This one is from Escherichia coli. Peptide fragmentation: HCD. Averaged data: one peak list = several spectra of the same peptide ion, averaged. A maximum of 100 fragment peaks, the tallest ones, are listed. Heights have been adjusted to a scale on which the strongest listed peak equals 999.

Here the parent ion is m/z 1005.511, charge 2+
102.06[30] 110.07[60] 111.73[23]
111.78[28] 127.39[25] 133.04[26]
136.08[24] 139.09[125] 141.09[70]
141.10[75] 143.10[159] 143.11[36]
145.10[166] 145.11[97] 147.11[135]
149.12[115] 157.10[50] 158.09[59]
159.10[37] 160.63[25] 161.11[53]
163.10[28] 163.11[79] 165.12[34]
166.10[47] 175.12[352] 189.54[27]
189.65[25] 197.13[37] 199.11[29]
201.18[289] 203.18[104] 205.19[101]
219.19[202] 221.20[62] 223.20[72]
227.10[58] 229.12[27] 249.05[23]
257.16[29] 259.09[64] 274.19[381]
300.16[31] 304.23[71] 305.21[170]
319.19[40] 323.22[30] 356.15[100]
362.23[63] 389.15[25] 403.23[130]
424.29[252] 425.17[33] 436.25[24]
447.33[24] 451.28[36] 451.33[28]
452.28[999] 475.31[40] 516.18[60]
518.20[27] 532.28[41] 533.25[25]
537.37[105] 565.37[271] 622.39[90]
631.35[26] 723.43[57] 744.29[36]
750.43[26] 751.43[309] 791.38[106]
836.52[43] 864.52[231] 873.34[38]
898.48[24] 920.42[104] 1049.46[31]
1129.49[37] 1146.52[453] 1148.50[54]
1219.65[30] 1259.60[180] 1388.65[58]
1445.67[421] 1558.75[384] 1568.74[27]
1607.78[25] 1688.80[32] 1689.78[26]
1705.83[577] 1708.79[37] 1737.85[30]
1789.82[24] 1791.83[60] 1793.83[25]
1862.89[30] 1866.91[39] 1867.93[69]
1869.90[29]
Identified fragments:
- E immonium, 102.06
- C(cam) immonium, 133.04
- y1-NH3, 158.09
- y1, 175.12
- PE-CO internal, 199.11
- PE internal, 227.10
- VE internal, 229.12
- y2-NH3, 257.16
- EE internal, 259.09
- y2, 274.19
- IGE internal, 300.16
- whole tag, 305.21
- PEE internal, 356.15
- EC(cam)V internal, 389.15
- y3, 403.23
- a1, 424.29
- b1, 452.28
- PEEC(cam) internal, 516.18
- EEC(cam)V internal, 518.20
- y4, 532.28
- a2, 537.37
- b2, 565.37
- b3, 622.39
- y5, 631.35
- a4, 723.43
- PEEC(cam)VE internal, 744.29
- b4, 751.43
- y6, 791.38
- a5, 836.52
- b5, 864.52
- y7, 920.42
- y8, 1049.46
- y9-NH3, 1129.49
- y9, 1146.52
- b8, 1219.65
- y10, 1259.60
- y11, 1388.65
- y12, 1445.67
- y13, 1558.75
Sequence: (itraq8)-FIGELPEEC(cam)VEEVR
Conf.: 99%
Modified residues: an iTRAQ 8-plex tag on the N-terminus and carbamidomethylation on C9
Formula: C81[13C]7H140N21[15N]O29S
Calculated mass: 2009.0082 Da
Cleavages seen: 13 of 13
Species: Escherichia coli
Order not fixed by the main ion series: none